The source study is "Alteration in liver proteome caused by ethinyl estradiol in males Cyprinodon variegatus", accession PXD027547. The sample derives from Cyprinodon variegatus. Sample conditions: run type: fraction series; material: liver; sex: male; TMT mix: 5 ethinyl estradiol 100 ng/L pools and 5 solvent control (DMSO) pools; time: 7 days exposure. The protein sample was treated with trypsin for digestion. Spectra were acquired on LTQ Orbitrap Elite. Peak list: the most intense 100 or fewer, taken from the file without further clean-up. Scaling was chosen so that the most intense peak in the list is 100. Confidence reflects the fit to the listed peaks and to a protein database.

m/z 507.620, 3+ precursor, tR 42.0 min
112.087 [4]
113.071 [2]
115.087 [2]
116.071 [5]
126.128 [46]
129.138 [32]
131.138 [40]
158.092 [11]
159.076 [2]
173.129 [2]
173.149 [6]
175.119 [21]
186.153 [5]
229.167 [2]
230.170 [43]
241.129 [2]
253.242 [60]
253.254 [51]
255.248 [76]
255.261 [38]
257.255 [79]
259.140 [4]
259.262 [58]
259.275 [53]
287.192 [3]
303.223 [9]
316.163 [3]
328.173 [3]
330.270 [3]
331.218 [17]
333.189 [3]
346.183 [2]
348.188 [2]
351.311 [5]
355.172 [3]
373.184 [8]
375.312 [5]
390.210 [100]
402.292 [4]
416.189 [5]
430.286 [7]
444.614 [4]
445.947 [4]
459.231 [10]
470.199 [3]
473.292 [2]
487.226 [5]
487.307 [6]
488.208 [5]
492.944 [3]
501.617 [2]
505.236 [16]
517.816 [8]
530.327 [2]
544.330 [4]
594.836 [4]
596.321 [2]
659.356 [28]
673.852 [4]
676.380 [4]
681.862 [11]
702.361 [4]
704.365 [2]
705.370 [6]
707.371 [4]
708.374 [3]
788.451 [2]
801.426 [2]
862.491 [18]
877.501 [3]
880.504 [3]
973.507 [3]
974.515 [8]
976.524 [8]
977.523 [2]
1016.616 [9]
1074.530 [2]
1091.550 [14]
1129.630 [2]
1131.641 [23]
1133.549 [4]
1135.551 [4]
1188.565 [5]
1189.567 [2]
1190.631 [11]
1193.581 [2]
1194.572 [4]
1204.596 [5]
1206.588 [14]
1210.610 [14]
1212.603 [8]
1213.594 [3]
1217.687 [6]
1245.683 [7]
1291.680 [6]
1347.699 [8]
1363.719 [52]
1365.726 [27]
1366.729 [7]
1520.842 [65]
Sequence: (+229.16)-TVGGDK(+229.16)N(+0.98)GGTR 99%
Calculated monoisotopic mass: 1519.8360 Da; Intensity explained: 43%; Taxon: Cyprinodon variegatus; Observed mass: 1519.838 Da
Fragment assignments: 390.210 [y4], 1520.842 [prec], 126.128 [reporter ion], 230.170 [intact tag], 131.138 [reporter ion], 129.138 [reporter ion], 659.356 [b5], 1131.641 [b7], 175.119 [y1], 862.491 [y6], 331.218 [b1], 505.236 [y5], 158.092 [y1-NH3], 1190.631 [y10], 1016.616 [b6], 303.223 [a1], 373.184 [y4-NH3], 1245.683 [b9], 430.286 [b2], 1217.687 [a9], 487.307 [b3], 487.226 [y5-H2O], 488.208 [y5-NH3], 402.292 [a2], 594.836 [b8++], 544.330 [b4], 112.087 [imm. R-NH3], 259.140 [y2-NH3], 316.163 [y3-NH3], 333.189 [y3], 501.617 [prec-H2O+++], 1074.530 [y9-NH3]